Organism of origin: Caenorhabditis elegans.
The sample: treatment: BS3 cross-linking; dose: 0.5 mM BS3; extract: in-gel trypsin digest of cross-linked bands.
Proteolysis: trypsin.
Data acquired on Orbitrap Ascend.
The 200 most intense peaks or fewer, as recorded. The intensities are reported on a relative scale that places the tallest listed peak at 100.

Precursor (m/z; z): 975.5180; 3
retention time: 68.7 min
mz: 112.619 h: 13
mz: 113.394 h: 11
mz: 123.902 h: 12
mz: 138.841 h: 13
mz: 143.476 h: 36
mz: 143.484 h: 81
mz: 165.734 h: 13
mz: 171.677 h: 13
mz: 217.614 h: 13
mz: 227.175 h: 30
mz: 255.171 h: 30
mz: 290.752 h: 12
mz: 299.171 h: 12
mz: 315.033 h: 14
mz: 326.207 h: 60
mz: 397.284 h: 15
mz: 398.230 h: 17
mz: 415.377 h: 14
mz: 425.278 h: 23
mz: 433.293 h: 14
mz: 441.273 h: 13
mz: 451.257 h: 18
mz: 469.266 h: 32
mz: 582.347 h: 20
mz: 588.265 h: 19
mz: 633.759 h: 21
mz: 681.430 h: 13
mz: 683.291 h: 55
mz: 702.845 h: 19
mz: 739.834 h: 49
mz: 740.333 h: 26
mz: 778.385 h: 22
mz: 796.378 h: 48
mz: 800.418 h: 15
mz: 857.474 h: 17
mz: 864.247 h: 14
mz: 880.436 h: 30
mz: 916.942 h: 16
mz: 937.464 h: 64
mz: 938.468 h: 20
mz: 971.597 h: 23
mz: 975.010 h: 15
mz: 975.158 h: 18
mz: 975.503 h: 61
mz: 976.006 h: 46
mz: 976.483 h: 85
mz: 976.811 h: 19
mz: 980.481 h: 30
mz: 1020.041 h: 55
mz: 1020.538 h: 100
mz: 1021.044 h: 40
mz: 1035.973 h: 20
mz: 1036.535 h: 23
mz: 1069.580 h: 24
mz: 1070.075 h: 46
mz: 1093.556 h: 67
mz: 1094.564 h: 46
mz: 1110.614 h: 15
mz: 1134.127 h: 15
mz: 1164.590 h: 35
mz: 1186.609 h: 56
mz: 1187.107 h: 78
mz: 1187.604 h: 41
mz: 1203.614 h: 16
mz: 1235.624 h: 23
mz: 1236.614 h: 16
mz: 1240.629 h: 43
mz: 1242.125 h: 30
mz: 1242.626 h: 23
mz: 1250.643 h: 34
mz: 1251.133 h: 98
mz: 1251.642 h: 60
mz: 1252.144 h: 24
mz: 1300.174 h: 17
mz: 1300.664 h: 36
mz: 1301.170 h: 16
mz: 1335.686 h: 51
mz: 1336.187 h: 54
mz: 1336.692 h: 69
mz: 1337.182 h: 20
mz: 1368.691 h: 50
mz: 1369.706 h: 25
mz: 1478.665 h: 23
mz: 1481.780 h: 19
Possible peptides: {"[Acetyl]-LVAVQSM[Oxidation]VPLETDVRLLSDIVYYDK": 0.30}
Measured neutral mass: 2923.532 Da
Peaks accounted for:
1020.538	y17²⁺ M+1
1187.107	y20²⁺ M+1
1336.692	y23²⁺ M+2
326.207	b3
1186.609	y20²⁺
1020.041	y17²⁺
1336.187	y23²⁺ M+1
1335.686	y23²⁺
1070.075	y18²⁺ M+1
1187.604	y20²⁺ M+2
1021.044	y17²⁺ M+2
1250.643	y21²⁺
1242.125	y21-NH3²⁺
255.171	b2
227.175	a2
1069.580	y18²⁺
425.278	b4
1242.626	y21-NH3²⁺ M+1
1337.182	y23²⁺ M+3
588.265	y4
1300.174	y22²⁺
800.418	y6
397.284	a4
1110.614	b20-H2O²⁺
299.171	AVQ internal